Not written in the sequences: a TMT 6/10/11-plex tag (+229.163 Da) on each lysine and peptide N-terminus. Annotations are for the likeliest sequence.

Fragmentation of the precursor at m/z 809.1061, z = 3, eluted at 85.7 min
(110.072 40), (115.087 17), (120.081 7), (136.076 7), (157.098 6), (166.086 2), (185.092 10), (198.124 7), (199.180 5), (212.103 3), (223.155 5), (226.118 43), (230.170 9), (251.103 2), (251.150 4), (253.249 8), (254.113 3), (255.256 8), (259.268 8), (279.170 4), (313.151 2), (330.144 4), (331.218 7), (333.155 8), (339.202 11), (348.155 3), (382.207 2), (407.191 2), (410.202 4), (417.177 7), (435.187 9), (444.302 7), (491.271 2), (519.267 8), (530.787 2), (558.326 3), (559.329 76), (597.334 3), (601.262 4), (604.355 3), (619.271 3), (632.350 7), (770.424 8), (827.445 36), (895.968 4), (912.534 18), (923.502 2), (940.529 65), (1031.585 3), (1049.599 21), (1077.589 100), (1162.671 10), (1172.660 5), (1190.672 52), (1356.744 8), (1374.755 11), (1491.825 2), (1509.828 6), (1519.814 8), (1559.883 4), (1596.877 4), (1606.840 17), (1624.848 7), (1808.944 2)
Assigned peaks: 166.086 is y1 +F; 279.170 is y2 +I; 331.218 is b1 +T; 444.302 is b2 +I; 559.329 is b3 +D; 770.424 is b5 +PN; 827.445 is b6 +G; 940.529 is b7 +L; 1077.589 is b8 +H; 1190.672 is b9 +L; 1374.755 is b11 +PS; 1624.848 is b13 +YS; 1808.944 is b15 +PS; 923.502 is b7-NH3; 530.787 is b8-NH3 2+; 1172.660 is b9-H2O; 1356.744 is b11-H2O; 1519.814 is b12-H2O; 1606.840 is b13-H2O; 895.968 is b15-H2O 2+; 912.534 is a7; 1049.599 is a8; 1162.671 is a9; 157.098 is int. PS-CO; 185.092 is int. PS; 198.124 is int. PQ-CO; 212.103 is int. PN; 223.155 is int. LH-CO; 226.118 is int. PQ; 251.103 is int. SY; 251.150 is int. LH; 313.151 is int. SPQ; 330.144 is int. PSY-H2O; 339.202 is int. PQL; 348.155 is int. PSY; 382.207 is int. PNGL; 410.202 is int. PSPQ; 435.187 is int. PSYS; 519.267 is int. PNGLH; 619.271 is int. PSYSPS; 632.350 is int. PNGLHL; 110.072 is immonium H; 120.081 is immonium F; 136.076 is immonium Y; 230.170 is intact tag
Shortlist:
1) TIDPNGLHLPSYSPSPQLIF	very strong
Molecular formula: C110[13C]4H174N25[15N]O32
Matched intensity: 87%
Backbone bonds with an ion: 13 of 19
Precursor neutral mass: 2424.296 Da
Specificity: one end was not made by the enzyme
Residues whose order the peaks leave open: P4-N5, P10-S11, Y12-S13, P14-S15, P16-L18

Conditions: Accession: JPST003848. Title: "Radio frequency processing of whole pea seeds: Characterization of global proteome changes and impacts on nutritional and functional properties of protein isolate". The analysed material came from Lathyrus oleraceus subsp. oleraceus. The sample: material: seed protein isolate. Digestion was done with trypsin. Measurements were performed with Q Exactive as the instrument.